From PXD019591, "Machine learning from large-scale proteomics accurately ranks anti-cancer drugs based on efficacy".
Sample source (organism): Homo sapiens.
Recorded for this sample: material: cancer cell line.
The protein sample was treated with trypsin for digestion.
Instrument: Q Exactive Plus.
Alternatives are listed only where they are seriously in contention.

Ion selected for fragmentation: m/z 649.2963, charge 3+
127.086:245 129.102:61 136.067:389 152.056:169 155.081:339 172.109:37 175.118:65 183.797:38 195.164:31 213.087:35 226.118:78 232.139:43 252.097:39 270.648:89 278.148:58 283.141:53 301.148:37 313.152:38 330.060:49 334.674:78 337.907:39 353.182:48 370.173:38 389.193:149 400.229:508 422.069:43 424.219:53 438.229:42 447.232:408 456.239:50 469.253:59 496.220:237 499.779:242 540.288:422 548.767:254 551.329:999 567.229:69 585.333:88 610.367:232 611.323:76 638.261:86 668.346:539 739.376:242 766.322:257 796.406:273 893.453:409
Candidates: {"GPPTAGSTAQSPGAGAAS[Phospho]PAGR": 0.99}
Modified residues: phosphorylation on S18
Chemical formula: C76H125N26O32P
Calculated monoisotopic mass: 1944.8691 Da
Error: -1.0 ppm
Intensity explained: 61%
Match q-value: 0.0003
Protein match: N-myc proto-oncogene protein (MYCN, P04198)
Species: Homo sapiens
Measured neutral mass: 1944.867 Da
Order not shown by the fragments: G1-P2, P3-T4, G6-S11, P12-A14, G15-A16, P19-A20
Ions assigned:
- y1, 175.118
- y2, 232.139
- y4, 400.229
- y5, 567.229
- y6, 638.261
- y8, 766.322
- y11²⁺, 496.220
- b2, 155.081
- b4, 353.182
- b5, 424.219
- y5-H3PO4, 469.253
- y6-H3PO4, 540.288
- y6-H3PO4²⁺, 270.648
- y7-H3PO4, 611.323
- y8-H3PO4, 668.346
- y8-H3PO4²⁺, 334.674
- y9-H3PO4, 739.376
- y10-H3PO4, 796.406
- y11-H3PO4, 893.453
- y11-H3PO4²⁺, 447.232
- a2, 127.086
- PGA internal, 226.118
- PGAG internal, 283.141
- TAQ internal, 301.148
- QSP internal, 313.152
- QSPG internal, 370.173